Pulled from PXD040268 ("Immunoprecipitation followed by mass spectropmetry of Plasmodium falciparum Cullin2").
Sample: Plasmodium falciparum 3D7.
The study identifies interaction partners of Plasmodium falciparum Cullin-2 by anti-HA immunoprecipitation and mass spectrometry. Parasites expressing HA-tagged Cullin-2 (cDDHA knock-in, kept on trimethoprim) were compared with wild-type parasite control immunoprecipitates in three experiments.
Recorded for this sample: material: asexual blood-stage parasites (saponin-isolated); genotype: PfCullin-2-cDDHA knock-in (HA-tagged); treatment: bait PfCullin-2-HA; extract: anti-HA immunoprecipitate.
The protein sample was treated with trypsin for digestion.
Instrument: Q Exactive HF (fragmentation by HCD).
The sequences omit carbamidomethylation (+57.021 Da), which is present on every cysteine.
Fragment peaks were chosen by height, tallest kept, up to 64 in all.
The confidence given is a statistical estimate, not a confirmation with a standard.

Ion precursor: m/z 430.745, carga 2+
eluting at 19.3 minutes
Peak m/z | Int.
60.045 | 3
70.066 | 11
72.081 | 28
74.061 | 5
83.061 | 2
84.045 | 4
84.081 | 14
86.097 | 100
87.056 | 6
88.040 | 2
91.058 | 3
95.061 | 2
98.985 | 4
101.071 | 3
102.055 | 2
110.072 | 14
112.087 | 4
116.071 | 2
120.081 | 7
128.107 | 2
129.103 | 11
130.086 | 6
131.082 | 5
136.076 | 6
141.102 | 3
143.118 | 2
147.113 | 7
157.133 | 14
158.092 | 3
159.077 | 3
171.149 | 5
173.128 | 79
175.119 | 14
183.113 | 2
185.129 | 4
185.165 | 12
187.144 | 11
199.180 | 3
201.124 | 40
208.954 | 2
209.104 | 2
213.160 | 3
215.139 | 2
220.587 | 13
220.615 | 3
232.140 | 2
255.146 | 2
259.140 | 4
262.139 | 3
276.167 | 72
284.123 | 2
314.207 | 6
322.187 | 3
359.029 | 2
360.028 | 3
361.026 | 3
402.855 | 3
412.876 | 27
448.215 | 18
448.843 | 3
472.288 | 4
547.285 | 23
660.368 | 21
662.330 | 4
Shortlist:
1. SLLVGDTR (0.99)
Elemental formula: C36H65N11O13 | Share of listed intensity explained: 65% | Cleavages seen: 5 of 7 | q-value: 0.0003 | Measured neutral mass: 859.475 Da
Fragment annotation: a1 at 60.045; imm V at 72.081; imm T at 74.061; imm L/I at 86.097; imm D at 88.040; imm R-NH3 at 112.087; y1-NH3 at 158.092; a2 at 173.128; y1 at 175.119; b2-H2O at 183.113; LV-CO internal at 185.165; b2 at 201.124; LV internal at 213.160; y2-NH3 at 259.140; y2 at 276.167; b3 at 314.207; y4 at 448.215; y5 at 547.285; y6 at 660.368